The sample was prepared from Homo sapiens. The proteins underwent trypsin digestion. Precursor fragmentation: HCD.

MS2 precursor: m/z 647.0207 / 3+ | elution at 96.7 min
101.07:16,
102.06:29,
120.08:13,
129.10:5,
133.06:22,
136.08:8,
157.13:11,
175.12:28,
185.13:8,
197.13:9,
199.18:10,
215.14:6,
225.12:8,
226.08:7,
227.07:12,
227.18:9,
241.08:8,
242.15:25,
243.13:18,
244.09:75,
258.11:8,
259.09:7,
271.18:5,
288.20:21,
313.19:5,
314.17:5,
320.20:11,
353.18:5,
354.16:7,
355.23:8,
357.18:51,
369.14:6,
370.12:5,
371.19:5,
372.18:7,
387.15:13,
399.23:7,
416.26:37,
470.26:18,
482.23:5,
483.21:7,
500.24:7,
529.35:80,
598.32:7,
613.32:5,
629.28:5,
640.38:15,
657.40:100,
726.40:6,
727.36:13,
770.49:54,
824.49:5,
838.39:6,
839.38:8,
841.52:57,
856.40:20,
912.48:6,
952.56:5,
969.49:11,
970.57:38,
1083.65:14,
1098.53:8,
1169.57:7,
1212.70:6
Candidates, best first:
* N[+0.9840]QLLQEELEALQLQLR, 85%
* NQ[+0.9840]LLQEELEALQLQLR, 15%
Positional isomers that this scan does not fully resolve.
Modifications: deamidation on N1
Precursor error: -1.0 ppm
Explained intensity: 90%
Protein's organism: Homo sapiens
Order taken from the database: N1-Q2
Ions assigned, taking the likeliest candidate:
immonium Q: 101.07
immonium E: 102.06
AL-CO internal: 157.13
y1+: 175.12
AL internal: 185.13
LL-CO internal: 199.18
EL-CO internal: 215.14
EL-H2O internal: 225.12
b2-H2O+: 226.08
b2-NH3+: 227.07
LL internal: 227.18
EE-H2O internal: 241.08
QL internal: 242.15
EL internal: 243.13
b2+: 244.09
QE internal: 258.11
EE internal: 259.09
y2-NH3+: 271.18
y2+: 288.20
ALQ internal: 313.19
LEA internal: 314.17
LQE-H2O internal: 353.18
EEL-H2O internal: 354.16
QLL internal: 355.23
b3+: 357.18
QEE-H2O internal: 369.14
LQE internal: 371.19
EEL internal: 372.18
QEE internal: 387.15
y3-NH3+: 399.23
y3+: 416.26
b4+: 470.26
LQEE internal: 500.24
y4+: 529.35
b5+: 598.32
y5-NH3+: 640.38
y5+: 657.40
y12-H2O++: 726.40
b6+: 727.36
y6+: 770.49
y7-NH3+: 824.49
b7-H2O+: 838.39
b7-NH3+: 839.38
y7+: 841.52
b7+: 856.40
y8-H2O+: 952.56
b8+: 969.49
y8+: 970.57
y9+: 1083.65
b9+: 1098.53
b10+: 1169.57
y10+: 1212.70